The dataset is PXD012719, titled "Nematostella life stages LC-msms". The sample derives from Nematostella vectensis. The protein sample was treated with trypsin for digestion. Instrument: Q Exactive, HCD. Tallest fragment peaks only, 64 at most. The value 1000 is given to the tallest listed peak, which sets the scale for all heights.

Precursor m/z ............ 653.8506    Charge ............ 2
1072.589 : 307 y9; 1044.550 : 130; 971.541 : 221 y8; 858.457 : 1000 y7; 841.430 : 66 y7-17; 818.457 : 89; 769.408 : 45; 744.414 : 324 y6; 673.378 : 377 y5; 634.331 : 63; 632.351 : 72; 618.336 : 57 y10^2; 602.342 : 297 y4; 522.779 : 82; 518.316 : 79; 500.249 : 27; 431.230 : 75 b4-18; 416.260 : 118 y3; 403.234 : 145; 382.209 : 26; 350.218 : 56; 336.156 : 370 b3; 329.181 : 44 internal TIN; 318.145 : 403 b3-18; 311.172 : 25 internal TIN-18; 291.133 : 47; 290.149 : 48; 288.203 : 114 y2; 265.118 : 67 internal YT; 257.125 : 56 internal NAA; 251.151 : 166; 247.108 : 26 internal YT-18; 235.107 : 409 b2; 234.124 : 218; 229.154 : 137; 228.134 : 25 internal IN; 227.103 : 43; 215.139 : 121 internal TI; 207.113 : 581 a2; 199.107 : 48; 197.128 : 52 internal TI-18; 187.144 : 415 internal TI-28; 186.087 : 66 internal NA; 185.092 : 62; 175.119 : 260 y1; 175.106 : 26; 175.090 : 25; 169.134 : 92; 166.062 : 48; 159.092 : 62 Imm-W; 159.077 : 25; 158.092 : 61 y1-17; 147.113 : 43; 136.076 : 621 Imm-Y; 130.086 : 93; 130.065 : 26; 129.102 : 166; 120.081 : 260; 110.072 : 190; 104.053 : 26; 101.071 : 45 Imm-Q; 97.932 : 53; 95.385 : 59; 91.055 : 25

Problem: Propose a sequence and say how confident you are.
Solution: AYTINAAWQLR
Certainty: 99%